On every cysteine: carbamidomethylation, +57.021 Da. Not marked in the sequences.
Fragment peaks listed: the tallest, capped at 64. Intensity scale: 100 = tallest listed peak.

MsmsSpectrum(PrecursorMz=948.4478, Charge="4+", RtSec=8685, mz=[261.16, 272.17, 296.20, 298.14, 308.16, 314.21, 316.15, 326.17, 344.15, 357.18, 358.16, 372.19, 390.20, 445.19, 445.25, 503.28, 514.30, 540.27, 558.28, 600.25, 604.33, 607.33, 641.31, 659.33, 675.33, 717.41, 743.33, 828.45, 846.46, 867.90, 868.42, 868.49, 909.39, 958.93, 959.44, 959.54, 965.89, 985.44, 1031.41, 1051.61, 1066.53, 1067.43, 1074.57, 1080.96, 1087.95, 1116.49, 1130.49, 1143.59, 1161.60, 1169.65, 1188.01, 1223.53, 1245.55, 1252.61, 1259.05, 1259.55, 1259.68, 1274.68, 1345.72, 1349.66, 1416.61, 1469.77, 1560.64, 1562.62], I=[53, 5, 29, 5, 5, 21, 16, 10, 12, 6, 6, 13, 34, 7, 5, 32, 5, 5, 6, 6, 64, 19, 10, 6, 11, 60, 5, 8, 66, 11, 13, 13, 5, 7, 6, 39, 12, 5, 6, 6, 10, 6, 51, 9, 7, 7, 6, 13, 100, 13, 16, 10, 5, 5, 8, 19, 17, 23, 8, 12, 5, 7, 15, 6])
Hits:
#1 LSIMSSDNHMNNSEKEVDEVDAALSDLEITLEGGK [secure]
Modified residues: none
Molecular formula: C156H256N42O63S2
Calculated monoisotopic mass: 3789.7561 Da
Intensity explained: 76%
Bonds covered: 21 of 34
From protein: PH domain-containing protein (fermt2, A0A8C4EDD3)
Taxon: Dicentrarchus labrax
Measured neutral mass: 3789.762 Da
Residues the ladder does not order: L1-I3, S5-H9, N11-E14, K15-E16, D18-E19, G33-K35
Marked peaks:
  261.16 y(3)
  296.20 b(3)-H2O
  298.14 int. LSD-H2O
  314.21 b(3)
  316.15 int. LSD
  344.15 int. EVD
  357.18 int. VDAA
  358.16 int. DLE
  372.19 y(4)-H2O
  390.20 y(4)
  445.19 int. SDLE
  445.25 b(4)
  503.28 y(5)
  604.33 y(6)
  717.41 y(7)
  828.45 y(8)-H2O
  846.46 y(8)
  909.39 b(16)^2
  958.93 b(17)^2
  959.54 y(9)
  985.44 b(9)
  1074.57 y(10)
  1080.96 b(19)^2
  1116.49 b(10)
  1130.49 b(20)^2
  1143.59 y(11)-H2O
  1161.60 y(11)
  1188.01 b(21)^2
  1223.53 b(22)^2
  1259.05 b(23)^2
  1259.55 b(23)^2 13C
  1274.68 y(12)
  1345.72 y(13)
  1416.61 b(26)^2
  1560.64 b(14)

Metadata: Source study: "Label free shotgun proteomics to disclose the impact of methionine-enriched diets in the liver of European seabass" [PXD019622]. Source species: Dicentrarchus labrax. Sample conditions: material: liver; time: 85 days of feeding. Digestion: trypsin. The instrument in this experiment was Q Exactive.